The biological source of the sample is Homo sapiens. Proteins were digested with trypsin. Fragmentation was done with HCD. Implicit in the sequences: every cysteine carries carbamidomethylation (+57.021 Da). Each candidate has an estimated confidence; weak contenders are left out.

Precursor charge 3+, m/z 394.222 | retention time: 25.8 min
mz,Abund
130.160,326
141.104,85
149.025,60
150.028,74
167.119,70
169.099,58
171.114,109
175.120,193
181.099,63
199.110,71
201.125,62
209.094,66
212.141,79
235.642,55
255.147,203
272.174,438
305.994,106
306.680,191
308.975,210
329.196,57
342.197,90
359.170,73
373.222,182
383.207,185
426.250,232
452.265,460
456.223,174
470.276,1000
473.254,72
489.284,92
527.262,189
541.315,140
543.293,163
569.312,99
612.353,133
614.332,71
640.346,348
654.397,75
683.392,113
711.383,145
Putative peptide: APSRN[+0.9840]LAPTPR [0.99]
Molecular formula: C50H85N17O16; Theoretical neutral mass: 1179.6360 Da; Matched intensity: 67%; Backbone bonds with an ion: 7 of 10; Species: Homo sapiens; Measured neutral mass: 1179.644 Da
Annotated peaks: 141.104 (a2); 169.099 (b2); 171.114 (PT-CO internal); 175.120 (y1); 181.099 (PT-H2O internal); 199.110 (PT internal); 235.642 (y4++); 255.147 (y2-NH3); 272.174 (y2); 359.170 (SRN[+0.9840] internal); 373.222 (y3); 452.265 (y4-H2O); 456.223 (PSRN[+0.9840] internal); 470.276 (y4); 527.262 (b5); 541.315 (y5); 569.312 (PSRN[+0.9840]L internal); 612.353 (a6); 640.346 (b6); 654.397 (y6); 683.392 (a7); 711.383 (b7)